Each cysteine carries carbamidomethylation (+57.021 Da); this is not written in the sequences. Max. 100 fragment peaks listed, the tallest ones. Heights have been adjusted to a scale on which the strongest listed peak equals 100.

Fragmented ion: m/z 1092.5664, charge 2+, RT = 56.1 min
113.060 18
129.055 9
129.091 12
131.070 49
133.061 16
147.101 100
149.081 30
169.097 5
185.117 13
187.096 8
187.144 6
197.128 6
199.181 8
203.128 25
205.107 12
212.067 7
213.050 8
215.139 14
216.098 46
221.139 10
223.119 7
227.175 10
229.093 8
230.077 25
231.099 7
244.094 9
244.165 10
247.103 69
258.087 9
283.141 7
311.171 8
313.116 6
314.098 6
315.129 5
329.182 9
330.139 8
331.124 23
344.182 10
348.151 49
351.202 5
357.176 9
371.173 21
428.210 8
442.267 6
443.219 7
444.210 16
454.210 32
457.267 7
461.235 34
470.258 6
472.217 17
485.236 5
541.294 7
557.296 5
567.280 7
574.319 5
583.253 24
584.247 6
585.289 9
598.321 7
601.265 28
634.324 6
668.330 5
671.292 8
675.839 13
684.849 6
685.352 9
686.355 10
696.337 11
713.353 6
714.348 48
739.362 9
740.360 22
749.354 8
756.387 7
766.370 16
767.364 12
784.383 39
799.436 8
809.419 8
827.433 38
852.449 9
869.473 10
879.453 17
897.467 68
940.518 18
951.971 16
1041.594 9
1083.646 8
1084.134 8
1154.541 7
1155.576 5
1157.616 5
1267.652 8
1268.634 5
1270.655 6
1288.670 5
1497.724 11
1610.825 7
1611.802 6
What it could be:
1. IGEGLDQALPCLTELILTNN (confidence 0.99)
Theoretical neutral mass: 2183.1144 Da
Precursor mass error: +1.8 ppm
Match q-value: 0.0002
From protein: U2 small nuclear ribonucleoprotein A' (SNRPA1, P09661)
Position in protein: 79-98
Termini: one end was not made by the enzyme
Order taken from the database: I1-G4, P10-C11, L12-E14
Marked peaks:
y1: 133.061
y2: 247.103
y3: 348.151
y4: 461.235
y5: 574.319
b4: 357.176
b5: 470.258
b6: 585.289
b7: 713.353
b8: 784.383
b9: 897.467
b11: 1154.541
b14: 1497.724
y2-H2O: 229.093
y2-NH3: 230.077
y3-H2O: 330.139
y3-NH3: 331.124
y4-NH3: 444.210
y5-NH3: 557.296
b6-H2O: 567.280
b8-H2O: 766.370
b8-NH3: 767.364
b9-H2O: 879.453
a4: 329.182
a5: 442.267
a7: 685.352
a8: 756.387
a9: 869.473
int GEG: 244.094
int DQA: 315.129
int LTE: 344.182
int LPC: 371.173
int LDQA: 428.210
int LTEL: 457.267
int PCLTE: 601.265
int PCLTEL: 714.348

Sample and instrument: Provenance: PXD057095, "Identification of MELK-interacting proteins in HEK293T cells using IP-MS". Derived from Homo sapiens. Recorded for this sample: strain: HEK293T; material: cell lysate; extract: anti-FLAG immunoprecipitate, 3×FLAG peptide eluate; time: 48 h after transfection. The proteins had been digested by trypsin. Instrument: Q Exactive HF; fragmentation: HCD.